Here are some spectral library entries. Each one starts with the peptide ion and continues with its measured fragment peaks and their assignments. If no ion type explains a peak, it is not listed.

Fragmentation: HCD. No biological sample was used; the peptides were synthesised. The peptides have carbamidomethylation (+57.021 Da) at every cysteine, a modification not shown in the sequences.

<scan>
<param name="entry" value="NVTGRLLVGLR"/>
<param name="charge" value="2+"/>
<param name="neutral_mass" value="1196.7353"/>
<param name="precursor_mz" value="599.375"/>
<Mz>112.087 158.092 175.119 186.124 214.118 315.166 328.198 345.225 427.263 442.290 444.292 492.823 528.290 557.380 590.371 590.864 670.458 754.463 809.530 825.534 853.530 866.557 910.551 967.605 995.637 1023.631</Mz>
<relInt>4 10 56 66 23 6 12 12 6 4 10 7 8 9 37 100 18 9 4 4 16 25 15 69 24 27</relInt>
<assignment>"R-NH3 immonium" "y1-NH3" "y1" "a2" "b2" "b3" "y3-NH3" "y3" "b8^2" "y8^2" "y4" "y9^2" "b5" "y5" "prec-H2O^2" "prec-NH3^2" "y6" "b7" "y7-NH3" "a8" "b8" "y8-NH3" "b9" "y9-NH3" "a10" "b10"</assignment>
</scan>
Conf.: 99%

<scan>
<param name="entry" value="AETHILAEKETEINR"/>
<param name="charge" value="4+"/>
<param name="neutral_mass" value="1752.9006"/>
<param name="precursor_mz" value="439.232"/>
<Mz>173.092 201.087 239.114 289.162 352.199 402.246 445.240 484.931 518.614 531.289 545.280 561.628 601.822 632.336 658.364 761.377</Mz>
<relInt>41 21 16 13 10 18 14 23 100 10 37 54 42 24 38 16</relInt>
<assignment>"a2" "b2" "internal-TH" "y2" "internal-THI" "y3" "y7^2" "y12^3" "y13^3" "y4" "y9^2" "y14^3" "y10^2" "y5" "y11^2" "y6"</assignment>
</scan>
Conf.: 99%

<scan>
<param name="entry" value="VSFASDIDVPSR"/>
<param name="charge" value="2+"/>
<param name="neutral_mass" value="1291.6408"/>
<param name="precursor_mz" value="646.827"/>
<Mz>120.081 159.113 175.119 187.108 191.118 207.113 219.113 235.108 306.144 316.165 334.176 342.178 359.203 377.217 405.213 421.171 458.272 474.234 544.771 553.778 573.299 589.259 607.269 637.827 686.383 801.409 835.381 888.441 941.461 959.479 1106.547 1193.581</Mz>
<relInt>49 11 5 16 11 10 14 9 12 43 14 5 63 6 10 6 38 4 8 8 49 4 5 5 29 36 4 100 4 62 25 16</relInt>
<assignment>"F immonium" "a2" "y1" "b2" "internal-FA-CO" "internal-SF-CO" "internal-FA" "internal-SF" "internal-SFA" "b3-H2O" "b3" "y3-NH3" "y3" "a4" "b4" "internal-FASD" "y4" "b5-H2O" "y10-H2O^2" "y10^2" "y5" "b6-H2O" "b6" "prec-H2O^2" "y6" "y7" "b8" "y8" "y9-H2O" "y9" "y10" "y11"</assignment>
</scan>
Conf.: 99%

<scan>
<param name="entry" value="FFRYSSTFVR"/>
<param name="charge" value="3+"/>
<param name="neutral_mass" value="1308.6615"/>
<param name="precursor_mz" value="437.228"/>
<Mz>120.081 136.076 175.119 211.132 261.656 267.149 274.188 351.174 385.685 421.256 451.246 508.270 522.304 554.272 572.799 581.804 609.336 614.309 696.368 701.341 770.363 788.373 889.422</Mz>
<relInt>83 8 9 7 6 12 23 5 4 59 5 39 30 4 7 100 16 3 3 9 5 9 4</relInt>
<assignment>"F immonium" "Y immonium" "y1" "y3^2" "y4^2" "a2" "y2" "b5^2" "b6-H2O^2" "y3" "b3" "y8^2" "y4" "internal-FRYS" "y9-H2O^2" "y9^2" "y5" "b4" "y6" "b5" "b6-H2O" "b6" "b7"</assignment>
</scan>
Conf.: 99%

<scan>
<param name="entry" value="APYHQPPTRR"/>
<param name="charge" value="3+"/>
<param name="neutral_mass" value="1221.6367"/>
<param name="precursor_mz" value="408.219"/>
<Mz>141.102 169.097 175.119 313.690 377.719 384.540 446.249 527.780 576.306 626.367</Mz>
<relInt>11 13 11 8 11 100 45 71 24 9</relInt>
<assignment>"a2" "b2" "y1" "y5^2" "y6^2" "y9^3" "y7^2" "y8^2" "y9^2" "y5"</assignment>
</scan>
Conf.: 99%